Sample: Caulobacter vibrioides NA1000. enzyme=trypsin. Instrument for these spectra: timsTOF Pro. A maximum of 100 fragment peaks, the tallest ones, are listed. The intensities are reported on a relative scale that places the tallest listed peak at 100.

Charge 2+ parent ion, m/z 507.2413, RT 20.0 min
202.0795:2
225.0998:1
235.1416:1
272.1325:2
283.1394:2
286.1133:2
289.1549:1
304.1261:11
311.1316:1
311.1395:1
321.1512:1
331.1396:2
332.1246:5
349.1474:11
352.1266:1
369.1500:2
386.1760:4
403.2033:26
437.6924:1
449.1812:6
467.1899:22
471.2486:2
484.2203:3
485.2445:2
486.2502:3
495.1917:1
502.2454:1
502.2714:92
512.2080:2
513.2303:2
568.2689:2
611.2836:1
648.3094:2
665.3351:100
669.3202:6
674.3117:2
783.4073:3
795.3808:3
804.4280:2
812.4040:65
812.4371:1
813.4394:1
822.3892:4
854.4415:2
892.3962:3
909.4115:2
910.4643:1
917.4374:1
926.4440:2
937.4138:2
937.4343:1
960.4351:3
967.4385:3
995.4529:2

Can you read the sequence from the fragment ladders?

Charge 2+ and m/z 507.2413 put the neutral mass of the precursor at 1012.468 Da.

Stepping through the y ions from the C-terminus, beginning from water plus a proton (19.018):
y? 403.2033: +384.1855 = a stretch that the mass alone does not identify
y? 502.2714: +99.0681 = V
y? 665.3351: +163.0637 = Y
y? 812.4040: +147.0689 = F
y? 926.4440: +114.0400 = N
How far from the last y ion to MH+? 87.03 = S

We read the b series from the N-terminus, starting from a proton (1.007):
b2 202.0795: +201.0722 = a gap that could be N + S
b3 349.1474: +147.0679 = F
b4 512.2080: +163.0606 = Y
b5 611.2836: +99.0756 = V
(MH+ - H2O) less the final b ion: 384.18 = a stretch that the mass alone does not identify

From these steps alone: SNFYV<384.1855>.

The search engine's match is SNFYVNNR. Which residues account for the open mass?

Gap 384.1855 -> NNR (384.187)
Total: 1012.473 Da calculated, 1012.468 Da from the precursor.

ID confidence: 99%
Interpreted peaks:
- 202.0795: b2
- 272.1325: y2-NH3
- 311.1395: FY internal
- 321.1512: a3
- 331.1396: b3-H2O
- 332.1246: b3-NH3
- 349.1474: b3
- 386.1760: y3-NH3
- 403.2033: y3
- 484.2203: a4
- 485.2445: y4-NH3
- 495.1917: b4-NH3
- 502.2714: y4
- 512.2080: b4
- 611.2836: b5
- 648.3094: y5-NH3
- 665.3351: y5
- 795.3808: y6-NH3
- 812.4040: y6
- 909.4115: y7-NH3
- 926.4440: y7